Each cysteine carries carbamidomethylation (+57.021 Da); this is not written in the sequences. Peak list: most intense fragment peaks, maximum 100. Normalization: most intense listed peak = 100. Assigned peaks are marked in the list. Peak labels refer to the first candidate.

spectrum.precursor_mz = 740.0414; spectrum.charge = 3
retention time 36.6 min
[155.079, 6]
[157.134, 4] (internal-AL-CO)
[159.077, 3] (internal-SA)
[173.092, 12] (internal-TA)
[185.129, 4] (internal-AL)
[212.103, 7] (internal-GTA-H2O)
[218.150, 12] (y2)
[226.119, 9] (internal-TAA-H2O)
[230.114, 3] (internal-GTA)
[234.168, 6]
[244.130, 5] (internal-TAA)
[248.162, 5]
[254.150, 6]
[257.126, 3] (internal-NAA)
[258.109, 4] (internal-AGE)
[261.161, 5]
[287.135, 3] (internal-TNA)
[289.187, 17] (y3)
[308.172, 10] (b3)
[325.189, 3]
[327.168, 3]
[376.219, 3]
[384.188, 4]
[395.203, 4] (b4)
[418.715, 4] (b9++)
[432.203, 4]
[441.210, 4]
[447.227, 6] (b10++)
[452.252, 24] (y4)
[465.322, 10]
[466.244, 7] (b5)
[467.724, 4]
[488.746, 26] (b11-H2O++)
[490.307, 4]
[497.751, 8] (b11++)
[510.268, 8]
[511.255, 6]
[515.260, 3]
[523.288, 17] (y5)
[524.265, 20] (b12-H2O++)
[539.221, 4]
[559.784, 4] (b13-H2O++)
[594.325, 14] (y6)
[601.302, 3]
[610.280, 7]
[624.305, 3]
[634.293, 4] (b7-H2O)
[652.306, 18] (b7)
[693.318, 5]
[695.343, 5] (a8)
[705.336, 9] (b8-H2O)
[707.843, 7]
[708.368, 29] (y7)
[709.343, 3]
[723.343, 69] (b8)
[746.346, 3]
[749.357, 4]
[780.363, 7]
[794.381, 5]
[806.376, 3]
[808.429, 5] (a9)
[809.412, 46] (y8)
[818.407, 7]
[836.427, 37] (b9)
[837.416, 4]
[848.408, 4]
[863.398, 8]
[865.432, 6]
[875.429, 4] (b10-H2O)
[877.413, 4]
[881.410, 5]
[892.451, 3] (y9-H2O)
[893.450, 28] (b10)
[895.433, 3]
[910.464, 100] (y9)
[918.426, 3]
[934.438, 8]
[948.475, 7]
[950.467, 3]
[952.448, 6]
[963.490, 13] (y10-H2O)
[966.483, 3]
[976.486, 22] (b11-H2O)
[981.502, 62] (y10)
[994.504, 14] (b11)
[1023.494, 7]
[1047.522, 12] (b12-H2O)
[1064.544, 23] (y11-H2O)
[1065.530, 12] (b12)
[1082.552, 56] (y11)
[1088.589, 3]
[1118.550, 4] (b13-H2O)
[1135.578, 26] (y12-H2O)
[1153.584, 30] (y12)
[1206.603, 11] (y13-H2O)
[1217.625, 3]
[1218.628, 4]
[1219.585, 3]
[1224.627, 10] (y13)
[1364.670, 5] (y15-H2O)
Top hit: IGHSAGEALGTAATATTNAAYAAK
Confidence: firm, 99%
Other candidates: none close
Modified residues: none; Elemental formula: C94H152N28O34; Theoretical neutral mass: 2217.1026 Da; Precursor mass error: -0.1 ppm; Share of listed intensity explained: 80%; Bonds covered: 19 of 23; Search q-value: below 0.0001; From protein: Uncharacterized protein (SMACR_06292, A0A8S8ZWH9); Residues: 368-391; Protein's organism: Sordaria macrospora; Neutral mass: 2217.102 Da; Order not fixed by the main ion series: I1-H3, G6-E7, A23-K24

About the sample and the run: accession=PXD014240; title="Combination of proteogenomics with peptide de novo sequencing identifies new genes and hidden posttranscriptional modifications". The sample is from Sordaria macrospora. Peptides were produced with trypsin as the protease.